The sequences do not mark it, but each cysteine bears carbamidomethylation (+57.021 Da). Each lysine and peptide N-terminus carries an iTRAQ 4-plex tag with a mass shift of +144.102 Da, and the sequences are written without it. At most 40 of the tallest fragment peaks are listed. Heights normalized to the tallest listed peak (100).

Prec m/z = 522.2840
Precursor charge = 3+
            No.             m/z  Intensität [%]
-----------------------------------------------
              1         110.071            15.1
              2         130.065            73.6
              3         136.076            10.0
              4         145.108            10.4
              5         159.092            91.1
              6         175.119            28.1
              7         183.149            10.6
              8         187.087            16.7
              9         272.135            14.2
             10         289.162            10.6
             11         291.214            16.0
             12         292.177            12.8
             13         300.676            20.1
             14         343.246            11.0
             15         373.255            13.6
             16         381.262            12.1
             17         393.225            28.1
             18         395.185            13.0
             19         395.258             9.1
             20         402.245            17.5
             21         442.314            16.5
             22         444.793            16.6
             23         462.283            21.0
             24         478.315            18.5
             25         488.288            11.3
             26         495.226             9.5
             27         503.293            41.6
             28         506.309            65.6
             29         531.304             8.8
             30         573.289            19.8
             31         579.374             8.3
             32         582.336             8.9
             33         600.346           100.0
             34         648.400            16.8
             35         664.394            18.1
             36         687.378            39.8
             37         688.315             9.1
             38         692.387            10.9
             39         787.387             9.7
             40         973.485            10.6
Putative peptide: FTLWWSPTINR
Match probability: 0.99
PTMs: only the fixed ones
Theoretical neutral mass: 1563.8320 Da
Explained intensity: 60%
Backbone bonds with an ion: 10 of 10
Protein: Pre-mRNA-processing-splicing factor 8 (Prpf8, Q99PV0)
Measured neutral mass: 1563.830 Da
Interpreted peaks:
y1 175.119
y2 289.162
y3 402.245
y4 503.293
y5 600.346
y5++ 300.676
y6 687.378
b1 292.177
b2 393.225
b3 506.309
b4 692.387
y2-NH3 272.135
y5-H2O 582.336
a3 478.315
a4 664.394
imm(W) 159.092
intact tag 145.108

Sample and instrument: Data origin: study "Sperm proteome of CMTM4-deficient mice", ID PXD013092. organism=Mus musculus. The sample: material: sperm; itraq mix: Cmtm4 knockout and wild type. Digest: trypsin. Run on Q Exactive.